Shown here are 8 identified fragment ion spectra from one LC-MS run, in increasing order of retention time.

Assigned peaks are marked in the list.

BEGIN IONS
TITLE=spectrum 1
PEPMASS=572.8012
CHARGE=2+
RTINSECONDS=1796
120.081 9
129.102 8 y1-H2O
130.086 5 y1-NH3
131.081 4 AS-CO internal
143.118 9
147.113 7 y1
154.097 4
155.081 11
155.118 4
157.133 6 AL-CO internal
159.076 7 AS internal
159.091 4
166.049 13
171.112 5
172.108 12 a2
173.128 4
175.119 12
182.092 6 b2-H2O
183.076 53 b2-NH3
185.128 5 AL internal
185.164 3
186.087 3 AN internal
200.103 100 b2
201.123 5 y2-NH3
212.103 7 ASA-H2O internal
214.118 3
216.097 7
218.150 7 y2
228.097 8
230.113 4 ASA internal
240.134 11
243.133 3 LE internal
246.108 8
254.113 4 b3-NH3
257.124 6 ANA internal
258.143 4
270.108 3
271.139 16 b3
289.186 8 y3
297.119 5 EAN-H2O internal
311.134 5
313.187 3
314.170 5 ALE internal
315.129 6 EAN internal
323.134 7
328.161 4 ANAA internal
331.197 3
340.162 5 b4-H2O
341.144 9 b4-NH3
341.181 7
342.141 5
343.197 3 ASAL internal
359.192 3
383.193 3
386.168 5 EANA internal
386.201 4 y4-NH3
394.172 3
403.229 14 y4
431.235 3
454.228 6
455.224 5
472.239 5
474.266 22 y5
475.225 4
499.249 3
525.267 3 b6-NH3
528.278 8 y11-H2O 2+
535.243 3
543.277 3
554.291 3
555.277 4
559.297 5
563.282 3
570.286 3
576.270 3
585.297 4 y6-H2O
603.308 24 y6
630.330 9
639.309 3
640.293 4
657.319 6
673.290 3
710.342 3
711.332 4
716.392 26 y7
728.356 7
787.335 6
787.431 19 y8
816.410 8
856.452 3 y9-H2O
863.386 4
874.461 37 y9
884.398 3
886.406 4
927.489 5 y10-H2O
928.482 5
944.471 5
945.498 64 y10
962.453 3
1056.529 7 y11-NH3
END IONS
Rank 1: AQASALEANAAK
ID confidence: confident, 99%
Calculated monoisotopic mass: 1143.5884 Da

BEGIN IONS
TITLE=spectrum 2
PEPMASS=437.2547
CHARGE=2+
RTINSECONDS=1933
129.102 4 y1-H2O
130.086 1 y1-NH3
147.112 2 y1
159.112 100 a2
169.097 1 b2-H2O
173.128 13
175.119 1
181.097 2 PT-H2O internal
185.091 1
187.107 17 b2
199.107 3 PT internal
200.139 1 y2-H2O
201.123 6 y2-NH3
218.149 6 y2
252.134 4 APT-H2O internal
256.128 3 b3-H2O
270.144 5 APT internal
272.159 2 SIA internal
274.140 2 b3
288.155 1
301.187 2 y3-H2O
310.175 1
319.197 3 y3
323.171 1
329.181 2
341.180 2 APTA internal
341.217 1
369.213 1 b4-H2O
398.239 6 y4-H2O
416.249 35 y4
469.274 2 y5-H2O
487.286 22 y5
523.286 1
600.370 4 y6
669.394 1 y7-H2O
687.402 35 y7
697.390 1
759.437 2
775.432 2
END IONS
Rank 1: SVSIAPTAK
ID confidence: confident, 99%
Calculated monoisotopic mass: 872.4967 Da

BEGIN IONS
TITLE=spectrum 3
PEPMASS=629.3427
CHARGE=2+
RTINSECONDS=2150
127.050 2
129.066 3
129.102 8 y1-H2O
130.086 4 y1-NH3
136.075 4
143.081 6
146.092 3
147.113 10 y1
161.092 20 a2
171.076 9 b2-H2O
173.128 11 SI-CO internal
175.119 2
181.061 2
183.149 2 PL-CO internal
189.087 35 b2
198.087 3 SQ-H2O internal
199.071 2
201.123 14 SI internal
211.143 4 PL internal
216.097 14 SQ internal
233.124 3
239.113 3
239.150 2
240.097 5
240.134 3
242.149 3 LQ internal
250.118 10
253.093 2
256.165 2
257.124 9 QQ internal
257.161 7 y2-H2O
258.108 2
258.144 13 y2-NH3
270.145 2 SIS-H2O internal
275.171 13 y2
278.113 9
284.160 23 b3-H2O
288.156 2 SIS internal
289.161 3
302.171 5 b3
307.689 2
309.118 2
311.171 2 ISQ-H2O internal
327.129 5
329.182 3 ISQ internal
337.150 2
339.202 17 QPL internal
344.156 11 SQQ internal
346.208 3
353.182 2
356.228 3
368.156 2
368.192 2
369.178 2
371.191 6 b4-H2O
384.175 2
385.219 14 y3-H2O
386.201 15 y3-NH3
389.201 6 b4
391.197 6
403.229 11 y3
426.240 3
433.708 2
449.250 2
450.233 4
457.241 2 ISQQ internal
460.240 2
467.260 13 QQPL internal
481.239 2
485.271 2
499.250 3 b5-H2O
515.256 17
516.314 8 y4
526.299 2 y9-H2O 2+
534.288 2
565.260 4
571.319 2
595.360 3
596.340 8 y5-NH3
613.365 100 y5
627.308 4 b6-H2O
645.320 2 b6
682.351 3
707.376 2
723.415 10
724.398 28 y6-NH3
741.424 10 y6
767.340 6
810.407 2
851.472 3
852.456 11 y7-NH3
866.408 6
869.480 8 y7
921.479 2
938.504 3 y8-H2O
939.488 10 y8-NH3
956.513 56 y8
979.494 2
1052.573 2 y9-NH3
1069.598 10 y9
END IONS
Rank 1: TSISQQPLQQK
ID confidence: confident, 99%
Calculated monoisotopic mass: 1256.6725 Da

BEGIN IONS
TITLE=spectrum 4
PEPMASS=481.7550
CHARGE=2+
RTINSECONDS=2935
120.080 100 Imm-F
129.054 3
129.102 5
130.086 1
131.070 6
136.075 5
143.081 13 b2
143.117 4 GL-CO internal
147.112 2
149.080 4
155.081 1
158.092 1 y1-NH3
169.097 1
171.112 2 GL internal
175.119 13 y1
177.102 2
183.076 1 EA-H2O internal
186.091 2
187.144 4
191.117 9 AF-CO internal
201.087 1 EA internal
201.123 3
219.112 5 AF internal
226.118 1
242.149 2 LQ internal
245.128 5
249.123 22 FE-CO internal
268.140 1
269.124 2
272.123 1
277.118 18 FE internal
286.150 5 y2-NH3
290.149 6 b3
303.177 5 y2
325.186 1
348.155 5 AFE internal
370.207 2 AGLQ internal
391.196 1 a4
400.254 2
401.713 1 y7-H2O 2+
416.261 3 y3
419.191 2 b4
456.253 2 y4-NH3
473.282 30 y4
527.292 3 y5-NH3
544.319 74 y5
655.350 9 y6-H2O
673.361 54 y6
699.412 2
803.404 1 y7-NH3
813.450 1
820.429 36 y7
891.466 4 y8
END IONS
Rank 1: AAFEAGLQR
ID confidence: confident, 99%
Calculated monoisotopic mass: 961.4981 Da

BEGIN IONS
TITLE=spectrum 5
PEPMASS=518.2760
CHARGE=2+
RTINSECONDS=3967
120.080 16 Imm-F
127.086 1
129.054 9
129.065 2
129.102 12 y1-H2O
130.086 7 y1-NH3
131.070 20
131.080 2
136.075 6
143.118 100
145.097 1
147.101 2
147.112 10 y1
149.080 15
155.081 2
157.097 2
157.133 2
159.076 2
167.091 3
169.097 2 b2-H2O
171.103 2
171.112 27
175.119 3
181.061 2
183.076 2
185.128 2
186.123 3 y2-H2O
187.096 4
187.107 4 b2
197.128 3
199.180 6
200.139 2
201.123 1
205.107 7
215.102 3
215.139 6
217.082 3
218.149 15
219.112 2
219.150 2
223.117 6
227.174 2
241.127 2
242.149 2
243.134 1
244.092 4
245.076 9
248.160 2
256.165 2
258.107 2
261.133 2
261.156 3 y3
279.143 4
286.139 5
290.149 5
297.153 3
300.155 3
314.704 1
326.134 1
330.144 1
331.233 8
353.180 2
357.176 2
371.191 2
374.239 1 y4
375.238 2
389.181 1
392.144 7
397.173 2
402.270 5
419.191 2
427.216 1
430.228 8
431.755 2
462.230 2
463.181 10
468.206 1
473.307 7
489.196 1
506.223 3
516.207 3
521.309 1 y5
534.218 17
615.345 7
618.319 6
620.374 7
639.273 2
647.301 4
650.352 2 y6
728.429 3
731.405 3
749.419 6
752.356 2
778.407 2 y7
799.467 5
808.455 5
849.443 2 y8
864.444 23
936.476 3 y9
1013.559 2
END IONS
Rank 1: VSAQEFLGGK
ID confidence: probable, 90%
Calculated monoisotopic mass: 1034.5397 Da

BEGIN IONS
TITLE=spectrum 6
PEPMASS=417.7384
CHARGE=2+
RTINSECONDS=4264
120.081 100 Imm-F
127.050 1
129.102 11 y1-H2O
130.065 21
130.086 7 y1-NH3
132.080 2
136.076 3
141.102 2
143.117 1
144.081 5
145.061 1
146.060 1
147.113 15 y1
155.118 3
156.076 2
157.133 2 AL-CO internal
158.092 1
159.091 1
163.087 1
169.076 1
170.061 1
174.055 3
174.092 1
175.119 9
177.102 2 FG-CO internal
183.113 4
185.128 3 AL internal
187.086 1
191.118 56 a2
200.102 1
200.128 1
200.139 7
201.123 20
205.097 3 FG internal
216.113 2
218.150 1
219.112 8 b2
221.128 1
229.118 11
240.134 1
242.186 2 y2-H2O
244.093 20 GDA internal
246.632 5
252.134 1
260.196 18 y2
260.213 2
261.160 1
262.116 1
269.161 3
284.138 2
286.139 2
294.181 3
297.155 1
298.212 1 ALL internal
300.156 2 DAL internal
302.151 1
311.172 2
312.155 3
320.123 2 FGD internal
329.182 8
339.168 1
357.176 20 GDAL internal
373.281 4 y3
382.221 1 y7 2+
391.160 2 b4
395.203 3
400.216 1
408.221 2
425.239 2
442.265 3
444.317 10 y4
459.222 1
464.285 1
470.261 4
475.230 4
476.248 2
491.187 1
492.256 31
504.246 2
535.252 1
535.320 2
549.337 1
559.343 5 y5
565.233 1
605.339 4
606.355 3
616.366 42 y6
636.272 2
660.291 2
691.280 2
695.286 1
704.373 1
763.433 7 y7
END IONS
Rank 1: AFGDALLK
ID confidence: confident, 99%
Calculated monoisotopic mass: 833.4647 Da

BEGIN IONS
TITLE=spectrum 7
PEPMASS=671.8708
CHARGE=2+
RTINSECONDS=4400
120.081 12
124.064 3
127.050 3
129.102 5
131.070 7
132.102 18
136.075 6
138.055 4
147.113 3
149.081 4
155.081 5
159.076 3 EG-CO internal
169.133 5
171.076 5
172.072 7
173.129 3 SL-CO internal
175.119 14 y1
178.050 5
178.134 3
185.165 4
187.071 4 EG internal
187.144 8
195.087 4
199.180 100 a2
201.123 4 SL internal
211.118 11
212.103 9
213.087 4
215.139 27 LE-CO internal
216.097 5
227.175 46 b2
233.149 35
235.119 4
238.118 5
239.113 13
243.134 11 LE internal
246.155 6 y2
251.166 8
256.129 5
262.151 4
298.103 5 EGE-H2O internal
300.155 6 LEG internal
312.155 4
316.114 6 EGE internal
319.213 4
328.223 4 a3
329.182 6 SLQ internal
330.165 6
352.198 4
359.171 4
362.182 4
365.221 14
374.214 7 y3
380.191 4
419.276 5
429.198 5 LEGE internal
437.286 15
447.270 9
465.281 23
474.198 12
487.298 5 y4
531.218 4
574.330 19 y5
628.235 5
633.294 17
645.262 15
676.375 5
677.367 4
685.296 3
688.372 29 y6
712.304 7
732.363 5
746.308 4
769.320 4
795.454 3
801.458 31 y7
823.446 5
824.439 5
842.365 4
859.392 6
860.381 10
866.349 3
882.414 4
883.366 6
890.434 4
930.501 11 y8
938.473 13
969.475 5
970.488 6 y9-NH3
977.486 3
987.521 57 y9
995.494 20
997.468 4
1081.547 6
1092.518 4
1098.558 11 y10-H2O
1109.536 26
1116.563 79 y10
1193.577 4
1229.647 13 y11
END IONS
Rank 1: ILEGELNSLQAR
ID confidence: confident, 99%
Calculated monoisotopic mass: 1341.7252 Da

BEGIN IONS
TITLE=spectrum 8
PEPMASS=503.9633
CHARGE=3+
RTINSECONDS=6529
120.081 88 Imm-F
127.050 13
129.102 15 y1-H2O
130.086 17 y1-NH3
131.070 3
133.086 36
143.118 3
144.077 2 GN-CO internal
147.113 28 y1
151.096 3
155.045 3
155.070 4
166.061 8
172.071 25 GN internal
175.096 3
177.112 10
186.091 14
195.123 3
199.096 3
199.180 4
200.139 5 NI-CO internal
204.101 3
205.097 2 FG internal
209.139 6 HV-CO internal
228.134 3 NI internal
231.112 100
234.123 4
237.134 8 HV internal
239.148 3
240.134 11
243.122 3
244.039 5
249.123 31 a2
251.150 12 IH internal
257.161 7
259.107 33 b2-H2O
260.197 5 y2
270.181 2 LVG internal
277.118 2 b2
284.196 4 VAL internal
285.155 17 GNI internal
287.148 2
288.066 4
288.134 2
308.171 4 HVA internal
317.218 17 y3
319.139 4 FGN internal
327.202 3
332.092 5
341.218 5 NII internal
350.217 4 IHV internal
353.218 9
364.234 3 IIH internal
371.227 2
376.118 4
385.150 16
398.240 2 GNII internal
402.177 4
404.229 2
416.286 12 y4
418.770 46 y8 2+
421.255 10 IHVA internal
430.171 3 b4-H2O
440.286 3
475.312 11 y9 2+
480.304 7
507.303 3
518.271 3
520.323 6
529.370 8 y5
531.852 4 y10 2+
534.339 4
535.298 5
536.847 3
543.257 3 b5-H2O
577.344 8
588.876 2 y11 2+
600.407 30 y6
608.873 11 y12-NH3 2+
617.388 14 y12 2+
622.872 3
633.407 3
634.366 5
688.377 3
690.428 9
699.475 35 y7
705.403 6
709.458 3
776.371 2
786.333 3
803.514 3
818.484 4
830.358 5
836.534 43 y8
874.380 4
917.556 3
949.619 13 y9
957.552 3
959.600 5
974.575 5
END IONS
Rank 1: EFGNIIHVALVGIK
ID confidence: confident, 99%
Calculated monoisotopic mass: 1508.8715 Da

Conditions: This sample is of Marchantia polymorpha origin. Digested with trypsin. Fragmentation by HCD; spectra measured on Orbitrap Exploris 480.